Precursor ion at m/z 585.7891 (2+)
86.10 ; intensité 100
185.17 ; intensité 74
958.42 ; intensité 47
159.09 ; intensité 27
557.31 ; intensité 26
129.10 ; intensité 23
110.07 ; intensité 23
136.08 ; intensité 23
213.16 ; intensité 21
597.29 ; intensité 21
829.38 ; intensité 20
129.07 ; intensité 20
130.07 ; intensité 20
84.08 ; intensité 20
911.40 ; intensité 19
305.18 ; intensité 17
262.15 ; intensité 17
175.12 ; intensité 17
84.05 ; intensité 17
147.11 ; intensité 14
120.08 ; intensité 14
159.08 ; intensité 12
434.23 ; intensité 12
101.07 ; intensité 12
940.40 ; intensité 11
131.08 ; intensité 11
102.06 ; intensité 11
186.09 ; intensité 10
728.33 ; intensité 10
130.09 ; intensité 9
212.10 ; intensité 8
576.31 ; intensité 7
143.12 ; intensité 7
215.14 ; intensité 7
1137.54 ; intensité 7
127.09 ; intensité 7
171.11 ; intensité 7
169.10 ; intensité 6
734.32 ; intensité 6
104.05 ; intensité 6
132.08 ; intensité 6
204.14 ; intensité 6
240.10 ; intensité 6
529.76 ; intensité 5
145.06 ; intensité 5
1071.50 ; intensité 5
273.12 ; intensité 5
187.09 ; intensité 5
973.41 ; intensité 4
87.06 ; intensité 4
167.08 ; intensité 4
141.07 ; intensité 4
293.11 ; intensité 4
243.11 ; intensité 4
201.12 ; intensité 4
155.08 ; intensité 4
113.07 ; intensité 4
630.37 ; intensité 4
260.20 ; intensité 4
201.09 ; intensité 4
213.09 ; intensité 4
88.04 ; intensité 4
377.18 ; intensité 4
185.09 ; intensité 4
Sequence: VIETMYETGK
How sure: 0.99
Calculated mass: 1169.5638 Da
Error: -0.2 ppm
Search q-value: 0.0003
Observed mass: 1169.564 Da
Ions assigned:
86.10 ; intensité 100 <immonium L/I>
185.17 ; intensité 74 <a(2)>
958.42 ; intensité 47 <y(8)>
159.09 ; intensité 27 <none>
557.31 ; intensité 26 <none>
129.10 ; intensité 23 <y(1)-H2O>
110.07 ; intensité 23 <none>
136.08 ; intensité 23 <immonium Y>
213.16 ; intensité 21 <b(2)>
597.29 ; intensité 21 <y(5)>
829.38 ; intensité 20 <y(7)>
129.07 ; intensité 20 <none>
130.07 ; intensité 20 <none>
84.08 ; intensité 20 <immonium K-NH3>
911.40 ; intensité 19 <none>
305.18 ; intensité 17 <y(3)>
262.15 ; intensité 17 <none>
175.12 ; intensité 17 <none>
84.05 ; intensité 17 <immonium E-H2O>
147.11 ; intensité 14 <y(1)>
120.08 ; intensité 14 <none>
159.08 ; intensité 12 <internal-TG>
434.23 ; intensité 12 <y(4)>
101.07 ; intensité 12 <none>
940.40 ; intensité 11 <y(8)-H2O>
131.08 ; intensité 11 <internal-TG-CO>
102.06 ; intensité 11 <immonium E>
186.09 ; intensité 10 <none>
728.33 ; intensité 10 <y(6)>
130.09 ; intensité 9 <y(1)-NH3>
212.10 ; intensité 8 <none>
576.31 ; intensité 7 <none>
143.12 ; intensité 7 <none>
215.14 ; intensité 7 <none>
1137.54 ; intensité 7 <none>
127.09 ; intensité 7 <none>
171.11 ; intensité 7 <none>
169.10 ; intensité 6 <none>
734.32 ; intensité 6 <none>
104.05 ; intensité 6 <immonium M>
132.08 ; intensité 6 <none>
204.14 ; intensité 6 <y(2)>
240.10 ; intensité 6 <none>
529.76 ; intensité 5 <none>
145.06 ; intensité 5 <none>
1071.50 ; intensité 5 <y(9)>
273.12 ; intensité 5 <none>
187.09 ; intensité 5 <none>
973.41 ; intensité 4 <none>
87.06 ; intensité 4 <none>
167.08 ; intensité 4 <none>
141.07 ; intensité 4 <internal-TG-H2O>
293.11 ; intensité 4 <internal-YE>
243.11 ; intensité 4 <none>
201.12 ; intensité 4 <none>
155.08 ; intensité 4 <none>
113.07 ; intensité 4 <none>
630.37 ; intensité 4 <none>
260.20 ; intensité 4 <none>
201.09 ; intensité 4 <none>
213.09 ; intensité 4 <none>
88.04 ; intensité 4 <none>
377.18 ; intensité 4 <none>
185.09 ; intensité 4 <none>

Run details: Sample from Enterobacter cloacae. Sample details: strain: ATCC 23355; material: cell lysate; extract: streptavidin enrichment of click-labelled proteins. The protease used was trypsin. Mass spectrometer used: Q Exactive Plus. Charge deconvolution was applied to those fragments whose charge was readable.